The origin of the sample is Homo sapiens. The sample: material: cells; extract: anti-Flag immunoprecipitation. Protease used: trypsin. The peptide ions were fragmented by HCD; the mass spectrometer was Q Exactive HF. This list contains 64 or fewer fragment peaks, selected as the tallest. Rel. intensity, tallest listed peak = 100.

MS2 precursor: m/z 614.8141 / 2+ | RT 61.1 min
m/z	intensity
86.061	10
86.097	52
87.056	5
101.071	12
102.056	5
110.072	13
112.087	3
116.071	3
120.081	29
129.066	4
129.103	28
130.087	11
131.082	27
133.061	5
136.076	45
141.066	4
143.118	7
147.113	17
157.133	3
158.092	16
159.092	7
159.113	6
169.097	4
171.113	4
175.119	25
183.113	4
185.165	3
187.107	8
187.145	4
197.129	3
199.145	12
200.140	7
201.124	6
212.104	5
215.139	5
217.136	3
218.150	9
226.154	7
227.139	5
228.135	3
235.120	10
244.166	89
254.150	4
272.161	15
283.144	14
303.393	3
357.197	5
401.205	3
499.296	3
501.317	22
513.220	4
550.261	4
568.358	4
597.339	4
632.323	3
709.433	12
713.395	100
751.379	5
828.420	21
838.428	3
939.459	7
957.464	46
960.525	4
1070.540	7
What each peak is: y1 (175.119); y4 (501.317); y6 (713.395); y6++ (357.197); y7 (828.420); y8 (957.464); y9 (1070.540); b2 (272.161); b3 (401.205); y1-NH3 (158.092); y8-H2O (939.459); b2-H2O (254.150); a1 (131.082); a2 (244.166); internal LN-CO (200.140); internal LN (228.135); imm L/I (86.097); imm N (87.056); imm E (102.056); imm R-NH3 (112.087)
Potential peptides:
1) [Carbamidomethyl]-TLEDPDLNVR: 80%